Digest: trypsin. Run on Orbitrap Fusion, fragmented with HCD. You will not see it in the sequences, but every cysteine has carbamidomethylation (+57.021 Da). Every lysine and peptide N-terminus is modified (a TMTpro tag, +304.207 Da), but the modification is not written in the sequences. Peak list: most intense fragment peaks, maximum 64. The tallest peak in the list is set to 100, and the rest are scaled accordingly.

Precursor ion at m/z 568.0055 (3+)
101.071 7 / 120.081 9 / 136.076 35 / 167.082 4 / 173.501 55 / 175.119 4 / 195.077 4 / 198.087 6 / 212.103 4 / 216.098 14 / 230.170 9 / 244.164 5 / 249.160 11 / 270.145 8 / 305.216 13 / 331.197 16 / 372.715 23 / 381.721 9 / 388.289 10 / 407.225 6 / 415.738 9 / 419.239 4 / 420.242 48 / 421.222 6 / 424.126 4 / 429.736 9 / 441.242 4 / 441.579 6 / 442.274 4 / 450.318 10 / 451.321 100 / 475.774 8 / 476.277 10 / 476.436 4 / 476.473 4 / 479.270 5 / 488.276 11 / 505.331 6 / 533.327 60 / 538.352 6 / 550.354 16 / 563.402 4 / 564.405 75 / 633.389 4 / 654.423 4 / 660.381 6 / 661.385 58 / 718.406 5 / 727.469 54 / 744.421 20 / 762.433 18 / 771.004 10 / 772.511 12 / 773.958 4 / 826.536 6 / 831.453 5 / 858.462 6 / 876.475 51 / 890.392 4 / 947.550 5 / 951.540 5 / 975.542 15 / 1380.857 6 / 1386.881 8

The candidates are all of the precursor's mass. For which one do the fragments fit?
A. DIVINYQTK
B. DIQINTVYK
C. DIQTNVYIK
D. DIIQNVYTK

C

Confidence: very strong, 99%
Marked peaks:
101.071 imm Q
136.076 imm Y
198.087 internal-TN-H2O
216.098 internal-TN
305.216 intact tag
420.242 b1
451.321 y1
505.331 a2
533.327 b2
564.405 y2
633.389 a3
661.385 b3
727.469 y3
744.421 b4-H2O
762.433 b4
826.536 y4
858.462 b5-H2O
876.475 b5
947.550 a6
975.542 b6